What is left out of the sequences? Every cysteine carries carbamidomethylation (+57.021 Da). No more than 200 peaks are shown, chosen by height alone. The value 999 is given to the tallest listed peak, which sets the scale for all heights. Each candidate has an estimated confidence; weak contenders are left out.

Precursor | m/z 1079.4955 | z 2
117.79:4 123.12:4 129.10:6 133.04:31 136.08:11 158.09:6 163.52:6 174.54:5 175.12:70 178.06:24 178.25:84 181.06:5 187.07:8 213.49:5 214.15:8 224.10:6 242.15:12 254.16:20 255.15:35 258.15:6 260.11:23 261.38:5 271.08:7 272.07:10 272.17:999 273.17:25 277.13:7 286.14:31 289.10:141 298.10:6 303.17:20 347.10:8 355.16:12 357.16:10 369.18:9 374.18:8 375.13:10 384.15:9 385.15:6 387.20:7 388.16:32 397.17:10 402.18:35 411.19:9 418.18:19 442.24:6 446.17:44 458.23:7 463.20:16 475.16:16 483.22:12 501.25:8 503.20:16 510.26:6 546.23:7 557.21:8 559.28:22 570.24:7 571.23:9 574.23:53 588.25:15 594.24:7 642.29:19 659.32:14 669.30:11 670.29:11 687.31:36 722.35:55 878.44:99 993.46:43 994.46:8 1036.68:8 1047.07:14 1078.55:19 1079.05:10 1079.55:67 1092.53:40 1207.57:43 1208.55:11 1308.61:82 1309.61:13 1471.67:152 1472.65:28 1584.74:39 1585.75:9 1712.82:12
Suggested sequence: ADVCQIYTDVDGVYTADPR
How sure: 0.99
Alternatives: none found
Bonds covered: 16 of 18
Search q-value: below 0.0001
Neutral mass: 2156.976 Da
Stretches of unproven order: A1-D2, G12-V13
Assigned peaks: 272.17 y2, 1471.67 y13, 289.10 internal-CQ, 878.44 y8, 1308.61 y12, 175.12 y1, 722.35 y6, 574.23 b5, 446.17 b4, 993.46 y9, 1207.57 y11, 1092.53 y10, 1584.74 y14, 687.31 b6, 402.18 internal-CQI, 255.15 y2-NH3, 388.16 internal-VCQ, 286.14 b3, 133.04 imm C(cam), 273.17 y2 13C, 260.11 internal-VC, 559.28 y5, 254.16 y2-H2O, 418.18 a4, 503.20 internal-DVCQ, 659.32 a6, 1309.61 y12 13C, 242.15 internal-QI, 1712.82 y15, 136.08 imm Y, 670.29 b6-NH3, 669.30 b6-H2O, 375.13 internal-DVC, 1585.75 y14 13C, 557.21 b5-NH3, 214.15 internal-QI-CO, 187.07 b2, 501.25 internal-VCQI, 994.46 y9 13C, 546.23 a5, 458.23 y4, 387.20 y3, 158.09 y1-NH3, 258.15 a3

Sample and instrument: Sampled organism(s): Moorella thermoacetica ATCC 39073. Proteins were digested with trypsin. These are HCD spectra acquired on Orbitrap Fusion Lumos.